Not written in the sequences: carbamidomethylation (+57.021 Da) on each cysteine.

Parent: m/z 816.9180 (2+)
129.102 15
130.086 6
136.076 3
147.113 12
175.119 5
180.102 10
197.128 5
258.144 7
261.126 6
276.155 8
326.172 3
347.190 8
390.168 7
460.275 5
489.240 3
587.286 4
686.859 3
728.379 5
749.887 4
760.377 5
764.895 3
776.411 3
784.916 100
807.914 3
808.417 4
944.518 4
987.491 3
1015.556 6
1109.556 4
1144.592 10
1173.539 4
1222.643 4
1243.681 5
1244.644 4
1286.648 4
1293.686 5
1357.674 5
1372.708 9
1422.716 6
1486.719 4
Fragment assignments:
129.102: y1-H2O
130.086: y1-NH3
147.113: y1
197.128: b2-CH4SO
258.144: y2-H2O
261.126: b2
276.155: y2
326.172: b3-CH4SO
347.190: y3
390.168: b3
460.275: y4
489.240: b4
587.286: b10++
686.859: y12++
728.379: y13-CH4SO++
760.377: y13++
784.916: precursor-CH4SO++
807.914: precursor-H2O++
808.417: precursor-NH3++
944.518: y8
1015.556: y9
1109.556: b10-CH4SO
1144.592: y10
1173.539: b10
1222.643: b11-CH4SO
1243.681: y11
1286.648: b11
1293.686: b12-CH4SO
1357.674: b12
1372.708: y12
1422.716: b13-CH4SO
1486.719: b13
Proposed peptide: LM(+15.99)EVEAARQELAEK
Probability correct: 99%
Modifications: oxidation on M2 | Chemical formula: C68H117N19O25S | Calculated monoisotopic mass: 1631.8189 Da | Error: +1.6 ppm | Intensity explained: 89% | Bond coverage: 10 of 13 | Precursor neutral mass: 1631.821 Da

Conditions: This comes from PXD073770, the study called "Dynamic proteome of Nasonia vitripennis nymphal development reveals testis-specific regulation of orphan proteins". organism=Nasonia vitripennis. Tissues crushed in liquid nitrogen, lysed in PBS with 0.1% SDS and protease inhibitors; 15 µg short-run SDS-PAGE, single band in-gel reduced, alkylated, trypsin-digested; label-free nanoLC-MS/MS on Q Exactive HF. Proteins were proteolysed with trypsin. MS instrument: Q Exactive HF.